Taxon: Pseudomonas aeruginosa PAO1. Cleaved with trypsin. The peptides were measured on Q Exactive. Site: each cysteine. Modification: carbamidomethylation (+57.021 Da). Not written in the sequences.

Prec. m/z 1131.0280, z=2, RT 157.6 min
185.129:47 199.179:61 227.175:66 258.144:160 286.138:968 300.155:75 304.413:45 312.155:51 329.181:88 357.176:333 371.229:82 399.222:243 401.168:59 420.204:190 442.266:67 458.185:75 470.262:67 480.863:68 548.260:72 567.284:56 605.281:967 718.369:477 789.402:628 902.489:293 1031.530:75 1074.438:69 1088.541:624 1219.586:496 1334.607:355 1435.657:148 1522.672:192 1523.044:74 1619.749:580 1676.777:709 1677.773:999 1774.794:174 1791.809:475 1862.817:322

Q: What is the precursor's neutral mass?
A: First m/z − 1.00728, then × 2: 2260.041 Da.

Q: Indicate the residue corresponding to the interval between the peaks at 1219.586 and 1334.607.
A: Here the gap is 115.021, a match for aspartate (D) with its residue mass of 115.027.

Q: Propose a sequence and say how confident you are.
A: GDILADGPSTDMGELALGQNMR (prob. 0.99)

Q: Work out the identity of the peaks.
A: LA internal 185.13, IL-CO internal 199.18, IL internal 227.18, a3+ 258.14, b3+ 286.14, LAD internal 300.16, LADG internal 357.18, a4+ 371.23, b4+ 399.22, PSTD internal 401.17, y3+ 420.20, a5+ 442.27, b5+ 470.26, y4+ 548.26, b6-H2O+ 567.28, y5+ 605.28, y6+ 718.37, y7+ 789.40, y8+ 902.49, y9+ 1031.53, y10+ 1088.54, y11+ 1219.59, y12+ 1334.61, y13+ 1435.66, y14+ 1522.67, y15+ 1619.75, y16+ 1676.78, y16+ 13C 1677.77, y17-NH3+ 1774.79, y17+ 1791.81, y18+ 1862.82

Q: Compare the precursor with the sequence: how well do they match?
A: Calculation gives m/z 1131.0305, hence an error of -2.2 ppm.

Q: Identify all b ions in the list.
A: b3, b4 and b5.